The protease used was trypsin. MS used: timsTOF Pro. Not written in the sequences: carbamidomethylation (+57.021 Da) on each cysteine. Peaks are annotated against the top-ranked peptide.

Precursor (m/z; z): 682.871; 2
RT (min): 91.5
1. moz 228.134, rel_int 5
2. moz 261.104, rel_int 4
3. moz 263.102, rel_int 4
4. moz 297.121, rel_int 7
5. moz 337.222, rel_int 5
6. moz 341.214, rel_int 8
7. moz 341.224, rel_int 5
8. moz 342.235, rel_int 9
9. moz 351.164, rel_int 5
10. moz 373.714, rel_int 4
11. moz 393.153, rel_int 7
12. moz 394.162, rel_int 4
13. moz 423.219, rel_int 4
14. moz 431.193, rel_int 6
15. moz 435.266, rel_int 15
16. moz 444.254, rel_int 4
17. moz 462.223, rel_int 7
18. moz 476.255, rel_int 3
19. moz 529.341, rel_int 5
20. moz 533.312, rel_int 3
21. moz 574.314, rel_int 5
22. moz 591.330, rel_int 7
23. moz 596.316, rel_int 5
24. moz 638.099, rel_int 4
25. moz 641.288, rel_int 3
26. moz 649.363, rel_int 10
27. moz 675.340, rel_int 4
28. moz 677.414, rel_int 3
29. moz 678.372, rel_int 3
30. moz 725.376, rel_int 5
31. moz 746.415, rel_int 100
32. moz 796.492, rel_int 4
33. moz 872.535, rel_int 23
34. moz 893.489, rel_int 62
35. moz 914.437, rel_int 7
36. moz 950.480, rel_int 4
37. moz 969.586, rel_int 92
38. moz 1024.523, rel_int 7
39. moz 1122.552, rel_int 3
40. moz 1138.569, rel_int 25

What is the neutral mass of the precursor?
Applying (m/z − 1.00728) × 2 yields 1363.727 Da.

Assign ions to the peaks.
435.27 [y3 +FIR], 649.36 [y5 +VD], 746.42 [y6 +P], 373.71 [y6++], 893.49 [y7 +F], 1024.52 [y8 +M], 1138.57 [y9 +N], 341.21 [b3 +LLN], 228.13 [internal-LN], 263.10 [internal-DF]

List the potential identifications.
LLNMFPVDFIR (0.90) / LLNMFPVDFLR (0.10)

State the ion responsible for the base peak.
The annotation at m/z 746.415 is y6, which stands for the last 6 residues (PVDFIR), charge 1+.

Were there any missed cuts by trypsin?
Missed sites: 0.

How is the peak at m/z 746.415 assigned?
For m/z 746.415, the assignment is y6: the last 6 residues (PVDFIR), charge 1+.

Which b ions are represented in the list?
b3.